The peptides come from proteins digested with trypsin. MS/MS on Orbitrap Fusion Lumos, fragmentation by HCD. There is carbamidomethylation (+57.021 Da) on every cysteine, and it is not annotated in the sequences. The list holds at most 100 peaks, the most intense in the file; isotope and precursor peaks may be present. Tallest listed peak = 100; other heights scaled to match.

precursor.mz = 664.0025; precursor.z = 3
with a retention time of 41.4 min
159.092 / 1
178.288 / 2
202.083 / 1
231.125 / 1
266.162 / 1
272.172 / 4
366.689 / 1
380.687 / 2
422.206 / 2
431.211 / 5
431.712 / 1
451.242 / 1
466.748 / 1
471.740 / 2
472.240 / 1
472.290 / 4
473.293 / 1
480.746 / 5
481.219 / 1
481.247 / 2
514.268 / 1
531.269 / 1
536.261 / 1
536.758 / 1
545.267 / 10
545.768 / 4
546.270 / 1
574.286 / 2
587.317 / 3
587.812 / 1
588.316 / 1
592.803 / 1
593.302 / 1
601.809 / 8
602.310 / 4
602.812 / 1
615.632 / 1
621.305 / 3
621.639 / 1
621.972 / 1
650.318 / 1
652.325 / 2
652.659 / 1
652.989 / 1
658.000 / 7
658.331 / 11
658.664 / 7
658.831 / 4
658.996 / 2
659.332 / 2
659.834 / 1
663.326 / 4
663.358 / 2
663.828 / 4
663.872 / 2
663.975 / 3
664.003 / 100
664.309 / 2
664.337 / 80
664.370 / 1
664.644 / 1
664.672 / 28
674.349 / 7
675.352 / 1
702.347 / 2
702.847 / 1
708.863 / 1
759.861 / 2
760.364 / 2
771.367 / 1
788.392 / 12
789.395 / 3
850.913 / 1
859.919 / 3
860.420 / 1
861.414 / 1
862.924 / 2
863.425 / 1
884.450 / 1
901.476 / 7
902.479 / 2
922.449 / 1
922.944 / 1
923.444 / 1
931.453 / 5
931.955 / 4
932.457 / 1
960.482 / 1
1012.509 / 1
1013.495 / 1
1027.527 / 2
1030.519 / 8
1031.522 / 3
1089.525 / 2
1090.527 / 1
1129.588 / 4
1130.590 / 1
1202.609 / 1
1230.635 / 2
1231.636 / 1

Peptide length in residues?
17 residues in total.

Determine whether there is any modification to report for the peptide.
No, none.

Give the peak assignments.
272.172  y2 +PR
472.290  y4 +SI
587.317  y5 +D
674.349  y6 +S
788.392  y7 +N
901.476  y8 +L
451.242  y8^2
1030.519  y9 +E
1129.588  y10 +V
1230.635  y11 +T
708.863  y12^2 +W
862.924  y15^2 +NGH
931.453  y16^2 +H
621.305  y16^3
266.162  b2 +KH
574.286  b5 +NGH
760.364  b6 +W
380.687  b6^2
431.211  b7^2 +T
960.482  b8 +V
480.746  b8^2
1089.525  b9 +E
545.267  b9^2
1202.609  b10 +L
601.809  b10^2
702.347  b12^2 +NS
759.861  b13^2 +D
859.919  b15^2 +SI
771.367  y7-17
884.450  y8-17
1012.509  y9-18
1013.495  y9-17
922.449  y16-18^2
922.944  y16-17^2
422.206  b7-18^2
471.740  b8-18^2
536.261  b9-18^2
536.758  b9-17^2
592.803  b10-18^2
650.318  b11-17^2
850.913  b15-18^2
658.000  prec-18^3
658.331  prec-17^3
664.003  prec^3
202.083  int NS
159.092  immonium W
431.712  b7^2 13C
472.240  b8-18^2 13C
473.293  y4 13C
481.247  b8^2 13C
545.768  b9^2 13C
546.270  b9^2 13C2
588.316  y5 13C
593.302  b10-18^2 13C
602.310  b10^2 13C
602.812  b10^2 13C2
621.639  y16^3 13C
621.972  y16^3 13C2
658.664  prec-17^3 13C
658.996  prec-17^3 13C2
659.332  prec-17^3 13C3
664.337  prec^3 13C
664.672  prec^3 13C2
675.352  y6 13C
702.847  b12^2 13C
789.395  y7 13C
860.420  b15^2 13C
863.425  y15^2 13C
902.479  y8 13C
923.444  y16-17^2 13C
931.955  y16^2 13C
932.457  y16^2 13C2
1031.522  y9 13C
1090.527  b9 13C
1130.590  y10 13C
1231.636  y11 13C

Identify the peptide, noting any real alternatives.
KHNGHWTVELNSDSIPR, probability 0.99